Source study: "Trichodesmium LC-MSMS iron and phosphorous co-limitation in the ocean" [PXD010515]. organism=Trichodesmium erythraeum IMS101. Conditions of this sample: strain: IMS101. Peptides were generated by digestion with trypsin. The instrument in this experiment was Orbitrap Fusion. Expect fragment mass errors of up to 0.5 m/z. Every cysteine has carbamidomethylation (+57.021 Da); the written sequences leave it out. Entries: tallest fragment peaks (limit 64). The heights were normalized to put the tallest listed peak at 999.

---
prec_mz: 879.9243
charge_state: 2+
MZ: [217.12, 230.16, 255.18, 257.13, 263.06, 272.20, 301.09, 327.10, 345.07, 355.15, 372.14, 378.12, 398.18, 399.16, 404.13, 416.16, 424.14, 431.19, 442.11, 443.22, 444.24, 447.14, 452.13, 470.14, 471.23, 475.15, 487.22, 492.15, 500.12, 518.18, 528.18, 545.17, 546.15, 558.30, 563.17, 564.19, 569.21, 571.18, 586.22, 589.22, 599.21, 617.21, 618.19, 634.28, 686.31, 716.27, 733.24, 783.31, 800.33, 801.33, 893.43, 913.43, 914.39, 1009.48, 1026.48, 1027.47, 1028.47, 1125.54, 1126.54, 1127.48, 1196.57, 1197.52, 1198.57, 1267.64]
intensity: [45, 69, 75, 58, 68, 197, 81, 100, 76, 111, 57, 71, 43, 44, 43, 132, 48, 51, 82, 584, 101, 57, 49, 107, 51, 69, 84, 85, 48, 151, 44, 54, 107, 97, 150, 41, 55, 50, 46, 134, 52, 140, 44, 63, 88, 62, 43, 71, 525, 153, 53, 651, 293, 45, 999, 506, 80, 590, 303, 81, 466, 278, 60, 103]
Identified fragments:
mz,ion
272.20,y2 +PR
443.22,y4 +GN
558.30,y5 +D
686.31,y6 +Q
800.33,y7 +N
913.43,y8 +I
1026.48,y9 +I
1125.54,y10 +V
1196.57,y11 +A
1267.64,y12 +A
263.06,b2 +FD
378.12,b3 +D
492.15,b4 +N
563.17,b5 +A
733.24,b7 +AV
255.18,y2-NH3
783.31,y7-NH3
1009.48,y9-NH3
475.15,b4-NH3
545.17,b5-H2O
546.15,b5-NH3
617.21,b6-NH3
716.27,b7-NH3
444.24,y4 isotope
564.19,b5 isotope
618.19,b6-NH3 isotope
801.33,y7 isotope
914.39,y8 isotope
1027.47,y9 isotope
1126.54,y10 isotope
1197.52,y11 isotope
Best hit: FDDNAAVIINQDGNPR
Match confidence: 0.99
Calculated monoisotopic mass: 1757.8333 Da
Precursor error: +0.4 ppm
Share of listed intensity explained: 75%
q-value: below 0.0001
Protein match: Large ribosomal subunit protein uL14 (rplN, Q110B7)
Position in protein: 79-94
Organism: Trichodesmium erythraeum
Observed mass: 1757.834 Da
Order not fixed by the main ion series: F1-D2, G13-N14, P15-R16